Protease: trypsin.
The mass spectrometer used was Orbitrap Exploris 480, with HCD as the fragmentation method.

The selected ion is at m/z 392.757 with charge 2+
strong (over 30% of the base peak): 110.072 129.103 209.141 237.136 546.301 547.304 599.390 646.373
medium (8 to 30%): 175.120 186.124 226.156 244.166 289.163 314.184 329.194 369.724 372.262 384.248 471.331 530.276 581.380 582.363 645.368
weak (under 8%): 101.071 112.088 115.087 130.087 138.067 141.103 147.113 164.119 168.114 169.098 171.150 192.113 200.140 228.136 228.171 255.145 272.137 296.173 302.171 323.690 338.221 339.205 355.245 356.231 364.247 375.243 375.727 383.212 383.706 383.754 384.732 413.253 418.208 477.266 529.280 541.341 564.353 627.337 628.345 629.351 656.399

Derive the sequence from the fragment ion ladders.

With a charge of 2+, the precursor at m/z 392.757 amounts to 783.499 Da as a neutral molecule.

Beginning at water plus a proton (19.018), read the y ions from the C-terminus:
y1 147.113: +128.095 = K
y2 244.166: +97.053 = P
y3 372.262: +128.096 = K
y4 471.331: +99.069 = V
y5 599.390: +128.059 = Q
Delta mass, final y ion to intact peptide (MH+): 185.12 = a gap (could be G + K, in either order)

We read the b series from the N-terminus, starting from a proton (1.007):
b2 186.124: +185.117 = a gap (could be G + K, in either order)
b3 314.184: +128.060 = Q
b4 413.253: +99.069 = V
Step from the final b ion to the whole peptide (MH+ - H2O): 353.24 = a gap of unknown composition

Combined: {185.117}QVKPK. These steps give only the mass of each gap.

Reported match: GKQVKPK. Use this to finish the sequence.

185.117: GK, 185.116 by calculation
Whole peptide: calculated 783.497 Da, measured 783.499.

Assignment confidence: very high
Assignments:
immonium Q	101.071
y1-H2O	129.103
y1-NH3	130.087
y1	147.113
b2-H2O	168.114
b2-NH3	169.098
b2	186.124
y2-H2O	226.156
y2	244.166
b3-H2O	296.173
b3	314.184
y6 2+	364.247
y3	372.262
precursor-H2O 2+	383.754
precursor-NH3 2+	384.248
b4	413.253
y4	471.331
y5-NH3	582.363
y5	599.390